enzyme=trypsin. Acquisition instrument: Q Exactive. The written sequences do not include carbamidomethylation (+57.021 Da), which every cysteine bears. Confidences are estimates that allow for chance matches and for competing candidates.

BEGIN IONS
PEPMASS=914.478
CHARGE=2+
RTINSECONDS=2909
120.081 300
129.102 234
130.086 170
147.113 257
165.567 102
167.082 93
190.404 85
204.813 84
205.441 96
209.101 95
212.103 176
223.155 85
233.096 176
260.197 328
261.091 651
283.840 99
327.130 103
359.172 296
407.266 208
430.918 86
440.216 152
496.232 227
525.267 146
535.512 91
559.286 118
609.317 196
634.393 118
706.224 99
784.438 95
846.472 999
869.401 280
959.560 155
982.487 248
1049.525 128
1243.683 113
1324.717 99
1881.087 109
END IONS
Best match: MELPNFHIPDNLFLK
Assignment confidence: 99%
Modifications: none; Chemical formula: C86H130N20O22S; Calculated monoisotopic mass: 1826.9389 Da; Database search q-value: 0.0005; Neutral mass: 1826.941 Da; Order not shown by the fragments: M1-E2, L3-N5, F6-H7, P9-D10, N11-L12
Assigned peaks: 846.472 y7, 261.091 b2, 260.197 y2, 120.081 imm. F, 359.172 internal PNF, 869.401 b7, 147.113 y1, 982.487 b8, 129.102 y1-H2O, 496.232 internal PNFH, 407.266 y3, 609.317 internal PNFHI, 212.103 internal PN, 233.096 a2, 130.086 y1-NH3, 959.560 y8, 440.216 internal IPDN, 634.393 y5, 1243.683 y10, 327.130 internal PDN, 784.438 y13^2